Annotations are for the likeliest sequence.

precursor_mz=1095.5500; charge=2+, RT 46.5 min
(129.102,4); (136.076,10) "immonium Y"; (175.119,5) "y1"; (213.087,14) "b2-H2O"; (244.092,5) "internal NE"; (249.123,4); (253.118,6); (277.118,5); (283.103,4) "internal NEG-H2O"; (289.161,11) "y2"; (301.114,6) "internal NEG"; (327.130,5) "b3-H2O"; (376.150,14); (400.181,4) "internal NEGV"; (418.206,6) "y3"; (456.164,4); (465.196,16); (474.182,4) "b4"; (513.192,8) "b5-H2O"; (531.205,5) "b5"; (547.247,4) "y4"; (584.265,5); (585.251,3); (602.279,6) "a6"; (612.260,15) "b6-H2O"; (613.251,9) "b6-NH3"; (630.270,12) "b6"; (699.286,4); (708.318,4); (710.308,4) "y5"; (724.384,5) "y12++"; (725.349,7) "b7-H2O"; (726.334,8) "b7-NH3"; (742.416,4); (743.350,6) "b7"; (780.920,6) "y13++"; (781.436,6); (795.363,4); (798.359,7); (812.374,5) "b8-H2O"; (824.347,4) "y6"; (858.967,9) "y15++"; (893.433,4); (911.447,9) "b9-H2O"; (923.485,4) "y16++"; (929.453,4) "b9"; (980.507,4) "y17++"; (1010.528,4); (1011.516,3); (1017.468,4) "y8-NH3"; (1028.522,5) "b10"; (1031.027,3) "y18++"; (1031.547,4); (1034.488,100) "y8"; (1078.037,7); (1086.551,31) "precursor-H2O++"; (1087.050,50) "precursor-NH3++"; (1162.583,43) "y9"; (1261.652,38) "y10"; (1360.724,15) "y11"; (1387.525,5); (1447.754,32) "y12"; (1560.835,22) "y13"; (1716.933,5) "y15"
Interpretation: ETNEGVLSVVKPLNYEENR (confidence 0.99)
Modified residues: none
Molecular formula: C94H152N26O34
Mass error: -5.0 ppm
Bond coverage: 17 of 18
Source protein: Desmocollin-3 (DSC3, Q14574)
Residues: 411-429
Species: Homo sapiens
Stretches of unproven order: P12-L13

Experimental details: Sample source (organism): Homo sapiens. Cleavage enzyme: trypsin. These are HCD spectra.